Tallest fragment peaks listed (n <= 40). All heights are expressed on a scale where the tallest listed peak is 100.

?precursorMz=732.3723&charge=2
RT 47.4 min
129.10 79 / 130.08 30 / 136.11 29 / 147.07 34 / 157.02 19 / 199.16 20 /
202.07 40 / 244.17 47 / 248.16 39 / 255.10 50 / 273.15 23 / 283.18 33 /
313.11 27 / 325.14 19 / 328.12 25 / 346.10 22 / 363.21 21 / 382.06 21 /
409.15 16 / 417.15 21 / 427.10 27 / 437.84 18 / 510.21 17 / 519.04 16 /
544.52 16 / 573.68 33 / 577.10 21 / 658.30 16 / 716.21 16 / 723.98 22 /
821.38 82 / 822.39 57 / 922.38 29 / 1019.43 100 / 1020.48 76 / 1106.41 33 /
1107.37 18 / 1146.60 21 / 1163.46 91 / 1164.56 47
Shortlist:
1. GGSVGSPTPFTIDTK [99%]
PTMs: none; Molecular formula: C64H102N16O23; Monoisotopic mass: 1462.7304 Da; Mass error: -0.2 ppm; Share of listed intensity explained: 64%; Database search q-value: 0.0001; Measured neutral mass: 1462.730 Da; Order taken from the database: G1-S3, P9-F10, T11-I12
Assignments: 129.10 -> y1-H2O | 147.07 -> y1 | 202.07 -> b3 | 248.16 -> y2 | 273.15 -> a4 | 283.18 -> b4-H2O | 346.10 -> y3-NH3 | 363.21 -> y3 | 417.15 -> a6 | 427.10 -> b6-H2O | 510.21 -> y9²⁺ | 577.10 -> y5 | 821.38 -> y7 | 922.38 -> y8 | 1019.43 -> y9 | 1020.48 -> y9 M+1 | 1106.41 -> y10 | 1107.37 -> y10 M+1 | 1146.60 -> y11-NH3 | 1163.46 -> y11 | 1164.56 -> y11 M+1

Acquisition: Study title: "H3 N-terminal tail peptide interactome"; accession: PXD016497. The sample was prepared from Xenopus laevis. Experimental condition: material: egg extract; extract: biotinylated H3.3 N-terminal tail peptide pull-down, streptavidin beads. Digested with trypsin. MS instrument: Orbitrap Fusion | fragmentation: HCD. Fragment masses are of low resolution, good to about 0.5 m/z.